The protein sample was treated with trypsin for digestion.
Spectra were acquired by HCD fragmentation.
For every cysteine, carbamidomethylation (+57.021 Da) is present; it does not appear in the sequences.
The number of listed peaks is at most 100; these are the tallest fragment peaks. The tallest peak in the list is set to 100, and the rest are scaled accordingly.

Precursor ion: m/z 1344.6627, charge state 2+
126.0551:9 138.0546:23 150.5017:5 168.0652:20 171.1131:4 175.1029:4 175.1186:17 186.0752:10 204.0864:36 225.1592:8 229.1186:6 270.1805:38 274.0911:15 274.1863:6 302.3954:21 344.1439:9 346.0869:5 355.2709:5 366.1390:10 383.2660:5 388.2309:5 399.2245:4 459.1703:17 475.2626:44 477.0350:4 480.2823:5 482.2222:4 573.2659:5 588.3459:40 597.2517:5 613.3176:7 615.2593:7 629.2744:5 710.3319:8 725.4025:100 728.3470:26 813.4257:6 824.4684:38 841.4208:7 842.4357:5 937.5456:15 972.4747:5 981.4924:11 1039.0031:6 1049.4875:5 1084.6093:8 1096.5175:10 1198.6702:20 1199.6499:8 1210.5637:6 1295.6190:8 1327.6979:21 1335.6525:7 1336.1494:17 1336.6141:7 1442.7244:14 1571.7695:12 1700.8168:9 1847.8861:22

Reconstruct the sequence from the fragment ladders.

The precursor appears at m/z 1344.6627 with charge 2+; its neutral mass is 2687.311 Da.

The y-ion series, read from the C-terminus, with a start of 19.018 (water plus a proton):
y1 175.1186: +156.1008 = R
y2 274.1863: +99.0677 = V
y3 388.2309: +114.0446 = N
y4 475.2626: +87.0317 = S
y5 588.3459: +113.0833 = L/I
y6 725.4025: +137.0566 = H
y7 824.4684: +99.0659 = V
y8 937.5456: +113.0772 = L/I
y9 1084.6093: +147.0637 = F
y10 1198.6702: +114.0609 = N
y11 1327.6979: +129.0277 = E
y12 1442.7244: +115.0265 = D
y13 1571.7695: +129.0451 = E
y14 1700.8168: +129.0473 = E
y15 1847.8861: +147.0693 = F
Intact peptide (MH+) less the final y ion: 840.43 = a stretch of undetermined residues

b ions: N-terminus first, starting mass one proton (1.007):
b 270.1805: +269.1732 = perhaps L/I + R (order unknown)
b 383.2660: +113.0855 = L/I
b 613.3176: +230.0516 = tentatively D + D
b 728.3470: +115.0294 = D
b 841.4208: +113.0738 = L/I

Partial sequence: [269.1732 Da]L[230.0516 Da]DLFEEDENFLVHLSNVR. L = Leu or Ile.

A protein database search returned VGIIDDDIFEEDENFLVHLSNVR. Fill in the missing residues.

269.1732 Da is VGI, whose residues add up to 269.174.
230.0516 Da is DD, whose residues add up to 230.054.
Whole peptide: calculated 2687.308 Da, measured 2687.311.

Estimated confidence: 0.99
Peak assignments: 175.1186 = y1, 274.1863 = y2, 388.2309 = y3, 475.2626 = y4, 588.3459 = y5, 725.4025 = y6, 824.4684 = y7, 937.5456 = y8, 1084.6093 = y9, 1198.6702 = y10, 1327.6979 = y11, 1442.7244 = y12, 1571.7695 = y13, 1700.8168 = y14, 1847.8861 = y15, 270.1805 = b3, 383.2660 = b4, 613.3176 = b6, 728.3470 = b7, 841.4208 = b8, 972.4747 = y16-17(2+), 480.2823 = b5-18, 710.3319 = b7-18, 355.2709 = a4, 813.4257 = a8, 1335.6525 = precursor-18(2+), 1336.1494 = precursor-17(2+), 171.1131 = int GI, 229.1186 = int ID, 344.1439 = int IDD, 346.0869 = int DDD, 399.2245 = int GIID, 459.1703 = int IDDD, 842.4357 = b8+i